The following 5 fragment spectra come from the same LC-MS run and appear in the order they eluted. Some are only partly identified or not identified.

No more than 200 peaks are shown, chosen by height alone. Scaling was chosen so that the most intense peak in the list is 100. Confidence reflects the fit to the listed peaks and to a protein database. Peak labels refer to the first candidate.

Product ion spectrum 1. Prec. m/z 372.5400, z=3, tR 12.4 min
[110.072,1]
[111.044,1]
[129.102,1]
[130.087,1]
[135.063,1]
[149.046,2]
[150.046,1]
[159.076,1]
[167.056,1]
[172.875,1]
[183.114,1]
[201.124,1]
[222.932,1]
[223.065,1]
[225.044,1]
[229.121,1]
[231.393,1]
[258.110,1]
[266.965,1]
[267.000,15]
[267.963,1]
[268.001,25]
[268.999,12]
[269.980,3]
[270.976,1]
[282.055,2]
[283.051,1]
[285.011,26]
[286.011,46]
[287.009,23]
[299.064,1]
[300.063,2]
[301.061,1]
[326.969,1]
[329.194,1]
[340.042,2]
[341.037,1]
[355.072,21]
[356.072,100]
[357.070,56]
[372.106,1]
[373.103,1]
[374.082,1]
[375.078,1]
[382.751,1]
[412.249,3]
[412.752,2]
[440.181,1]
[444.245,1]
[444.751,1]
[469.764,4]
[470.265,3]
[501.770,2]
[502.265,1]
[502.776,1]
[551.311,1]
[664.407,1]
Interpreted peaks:
ion	m/z
y3	329.194
y8²⁺	444.245
y9²⁺	501.770
b2	229.121
y8-CH4SO²⁺	412.249
y9-CH4SO²⁺	469.764
a2	201.124
y8-CH4SO²⁺ M+1	412.752
y8²⁺ M+1	444.751
y9-CH4SO²⁺ M+1	470.265
Top hit: LDAAIM[+15.9949]RPGR (weak, 60%)

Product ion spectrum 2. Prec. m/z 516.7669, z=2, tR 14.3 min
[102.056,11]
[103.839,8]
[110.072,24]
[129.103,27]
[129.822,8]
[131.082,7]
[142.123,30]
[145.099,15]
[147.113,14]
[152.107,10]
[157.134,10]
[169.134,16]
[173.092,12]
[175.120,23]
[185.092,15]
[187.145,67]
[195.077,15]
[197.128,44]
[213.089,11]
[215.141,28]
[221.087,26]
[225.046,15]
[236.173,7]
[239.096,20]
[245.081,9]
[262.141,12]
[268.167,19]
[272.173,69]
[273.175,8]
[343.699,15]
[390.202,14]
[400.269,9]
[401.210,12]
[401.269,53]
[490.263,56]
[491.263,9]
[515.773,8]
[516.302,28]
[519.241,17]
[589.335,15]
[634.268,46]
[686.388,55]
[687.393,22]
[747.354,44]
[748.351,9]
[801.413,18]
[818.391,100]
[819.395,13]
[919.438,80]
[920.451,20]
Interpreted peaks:
ion	m/z
y1	147.113
y2	262.141
y3	390.202
y4	519.241
y5	634.268
y6	747.354
y7	818.391
y8	919.438
b2	215.141
y1-H2O	129.103
b2-H2O	197.128
b3-H2O	268.167
a2	187.145
int TA-CO	145.099
int TA	173.092
imm E	102.056
y6 M+1	748.351
y7 M+1	819.395
Top hit: ITALDEQDK (very strong, 99%)
Formula: C43H73N11O18 | Protein match: Presequence protease, mitochondrial (CYM1, P32898)
Probable second peptide in the scan: ETDPVSVER [z=2] - y1 175.120, y4 490.263, y5 589.335, y6 686.388, y7 801.413

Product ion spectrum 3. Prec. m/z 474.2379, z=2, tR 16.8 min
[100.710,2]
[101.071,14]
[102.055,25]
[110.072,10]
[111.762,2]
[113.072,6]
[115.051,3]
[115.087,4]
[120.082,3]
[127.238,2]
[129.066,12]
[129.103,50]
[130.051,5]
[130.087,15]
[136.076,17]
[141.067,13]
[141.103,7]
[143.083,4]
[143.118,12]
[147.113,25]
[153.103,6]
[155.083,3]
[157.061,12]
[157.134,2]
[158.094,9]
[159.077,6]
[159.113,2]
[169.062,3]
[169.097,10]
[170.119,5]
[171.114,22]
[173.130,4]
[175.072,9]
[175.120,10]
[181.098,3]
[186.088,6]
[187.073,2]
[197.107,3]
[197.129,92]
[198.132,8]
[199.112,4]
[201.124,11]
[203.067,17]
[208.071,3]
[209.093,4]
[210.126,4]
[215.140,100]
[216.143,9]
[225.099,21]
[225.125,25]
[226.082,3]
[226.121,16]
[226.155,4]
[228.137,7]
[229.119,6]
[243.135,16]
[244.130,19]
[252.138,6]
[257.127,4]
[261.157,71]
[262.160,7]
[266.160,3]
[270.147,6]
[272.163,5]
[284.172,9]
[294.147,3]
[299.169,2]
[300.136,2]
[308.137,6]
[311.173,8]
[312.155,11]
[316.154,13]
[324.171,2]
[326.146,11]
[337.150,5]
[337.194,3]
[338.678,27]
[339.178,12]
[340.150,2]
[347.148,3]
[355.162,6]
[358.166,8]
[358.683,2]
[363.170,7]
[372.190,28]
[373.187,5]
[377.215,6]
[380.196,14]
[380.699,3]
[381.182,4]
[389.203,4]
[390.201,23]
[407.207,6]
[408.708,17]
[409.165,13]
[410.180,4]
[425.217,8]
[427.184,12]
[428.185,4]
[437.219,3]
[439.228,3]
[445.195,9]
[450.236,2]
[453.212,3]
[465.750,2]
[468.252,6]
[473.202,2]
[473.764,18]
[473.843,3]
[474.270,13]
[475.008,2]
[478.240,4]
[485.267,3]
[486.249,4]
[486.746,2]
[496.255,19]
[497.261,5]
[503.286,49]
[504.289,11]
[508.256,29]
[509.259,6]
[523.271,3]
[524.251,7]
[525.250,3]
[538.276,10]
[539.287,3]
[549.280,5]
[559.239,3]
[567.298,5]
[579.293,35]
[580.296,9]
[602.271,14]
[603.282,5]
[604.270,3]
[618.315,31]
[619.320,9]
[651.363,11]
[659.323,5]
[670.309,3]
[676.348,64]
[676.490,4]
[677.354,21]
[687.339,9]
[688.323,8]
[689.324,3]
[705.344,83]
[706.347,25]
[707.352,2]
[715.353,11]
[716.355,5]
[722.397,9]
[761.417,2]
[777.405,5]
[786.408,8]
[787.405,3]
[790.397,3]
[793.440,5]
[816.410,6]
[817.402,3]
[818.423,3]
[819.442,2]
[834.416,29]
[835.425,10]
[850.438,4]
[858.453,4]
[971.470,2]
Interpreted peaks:
ion	m/z
y1	147.113
y2	261.157
y3	390.201
y4	503.286
y5	618.315
y6	705.344
y7	818.423
b2	243.135
b4	445.195
y1-H2O	129.103
y1-NH3	130.087
y2-NH3	244.130
y3-H2O	372.190
y6-H2O	687.339
y6-NH3	688.323
b2-H2O	225.125
b3-H2O	312.155
b4-H2O	427.184
a1	102.055
a2	215.140
int LSD	316.154
a2 M+1	216.143
y2 M+1	262.160
b4-H2O M+1	428.185
y4 M+1	504.289
y5 M+1	619.320
y6-NH3 M+1	689.324
y6 M+1	706.347
y6 M+2	707.352
Top hit: ELSDLENK (very strong, 99%)
Formula: C39H66N10O17 | Protein match: Respiratory supercomplex factor 1, mitochondrial (RCF1, Q03713)

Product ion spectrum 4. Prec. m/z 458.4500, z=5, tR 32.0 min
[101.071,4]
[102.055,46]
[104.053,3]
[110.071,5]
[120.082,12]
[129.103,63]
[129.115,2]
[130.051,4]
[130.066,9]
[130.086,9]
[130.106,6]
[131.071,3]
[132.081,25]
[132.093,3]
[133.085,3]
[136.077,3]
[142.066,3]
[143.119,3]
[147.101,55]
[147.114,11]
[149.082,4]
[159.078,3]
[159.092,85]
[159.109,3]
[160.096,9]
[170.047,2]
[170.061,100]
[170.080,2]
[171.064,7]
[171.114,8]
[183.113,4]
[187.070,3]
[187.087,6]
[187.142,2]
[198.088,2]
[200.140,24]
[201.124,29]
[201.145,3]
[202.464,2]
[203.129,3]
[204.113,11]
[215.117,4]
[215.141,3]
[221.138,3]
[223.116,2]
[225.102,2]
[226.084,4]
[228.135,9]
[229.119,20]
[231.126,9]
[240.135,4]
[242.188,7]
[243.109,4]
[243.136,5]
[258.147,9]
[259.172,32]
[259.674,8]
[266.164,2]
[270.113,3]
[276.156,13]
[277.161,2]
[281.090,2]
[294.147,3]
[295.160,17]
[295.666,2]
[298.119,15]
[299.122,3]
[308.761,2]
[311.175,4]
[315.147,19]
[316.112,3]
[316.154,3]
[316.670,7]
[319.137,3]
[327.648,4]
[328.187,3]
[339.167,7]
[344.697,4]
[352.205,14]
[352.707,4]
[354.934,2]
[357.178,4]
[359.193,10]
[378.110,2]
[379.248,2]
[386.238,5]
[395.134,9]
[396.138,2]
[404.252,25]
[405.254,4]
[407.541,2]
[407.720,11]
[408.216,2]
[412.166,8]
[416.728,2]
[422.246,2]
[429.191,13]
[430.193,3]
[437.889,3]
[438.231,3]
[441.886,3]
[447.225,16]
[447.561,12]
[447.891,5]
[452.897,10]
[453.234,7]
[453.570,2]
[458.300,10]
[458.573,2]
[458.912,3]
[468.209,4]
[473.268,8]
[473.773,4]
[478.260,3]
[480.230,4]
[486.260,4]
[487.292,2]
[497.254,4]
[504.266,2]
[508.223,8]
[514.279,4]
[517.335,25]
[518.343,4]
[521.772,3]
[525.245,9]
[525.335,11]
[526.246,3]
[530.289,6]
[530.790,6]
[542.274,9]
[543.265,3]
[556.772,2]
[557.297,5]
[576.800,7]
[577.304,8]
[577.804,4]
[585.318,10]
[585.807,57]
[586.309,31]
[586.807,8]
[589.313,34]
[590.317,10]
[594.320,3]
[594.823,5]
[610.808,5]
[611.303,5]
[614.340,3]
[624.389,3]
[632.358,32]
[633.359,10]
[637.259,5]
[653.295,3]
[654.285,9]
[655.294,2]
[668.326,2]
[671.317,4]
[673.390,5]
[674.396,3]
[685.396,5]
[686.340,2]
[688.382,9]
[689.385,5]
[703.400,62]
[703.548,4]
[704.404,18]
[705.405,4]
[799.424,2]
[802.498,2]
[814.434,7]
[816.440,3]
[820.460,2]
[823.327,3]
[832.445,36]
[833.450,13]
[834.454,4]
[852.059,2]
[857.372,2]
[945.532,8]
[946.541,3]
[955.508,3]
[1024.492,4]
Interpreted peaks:
ion	m/z
y1	147.114
y3	359.193
y4	487.292
y6	673.390
y7	820.460
y11²⁺	610.808
y11³⁺	407.541
y17²⁺	955.508
b2	242.188
b3	379.248
y1-H2O	129.103
y1-NH3	130.086
b14-H2O²⁺	799.424
imm M	104.053
imm H	110.071
imm F	120.082
imm Y	136.077
y6 M+1	674.396
Top hit: IKHPSYTLKPGDMFSVKPDK (strong, 90%)
Formula: C105H166N26O29S | Protein match: Small ribosomal subunit protein uS4m (NAM9, P27929)

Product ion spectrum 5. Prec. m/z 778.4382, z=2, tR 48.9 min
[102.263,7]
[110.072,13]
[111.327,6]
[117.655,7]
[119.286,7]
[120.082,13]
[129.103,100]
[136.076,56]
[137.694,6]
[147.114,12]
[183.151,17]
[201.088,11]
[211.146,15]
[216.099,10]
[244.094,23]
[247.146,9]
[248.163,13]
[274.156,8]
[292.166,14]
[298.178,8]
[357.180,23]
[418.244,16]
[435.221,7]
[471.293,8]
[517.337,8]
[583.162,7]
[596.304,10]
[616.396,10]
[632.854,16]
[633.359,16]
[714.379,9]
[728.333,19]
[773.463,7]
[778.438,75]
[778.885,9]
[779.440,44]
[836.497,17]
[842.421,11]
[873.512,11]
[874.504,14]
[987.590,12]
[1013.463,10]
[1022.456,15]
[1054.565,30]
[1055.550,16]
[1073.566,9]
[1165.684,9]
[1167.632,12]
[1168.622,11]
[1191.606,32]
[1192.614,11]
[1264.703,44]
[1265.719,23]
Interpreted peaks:
ion	m/z
y1	147.114
y2	248.163
y5	517.337
y6	616.396
y8	836.497
y10	1054.565
y11	1167.632
y12	1264.703
y12²⁺	632.854
y13²⁺	714.379
b2	292.166
y1-H2O	129.103
b2-H2O	274.156
precursor²⁺	778.438
int PLS	298.178
imm Y	136.076
y12²⁺ M+1	633.359
Top hit: KYPLSMGYVGVITK (very strong, 99%)
Formula: C73H118N16O19S | Protein match: Dynamin-like GTPase MGM1, mitochondrial (MGM1, P32266)

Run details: The sample material stems from Saccharomyces cerevisiae. Conditions of this sample: material: mitochondria; genotype: wild type; method: Orbitrap Exploris 480, DDA positive mode. Digestion protease: trypsin. Acquired with HCD fragmentation.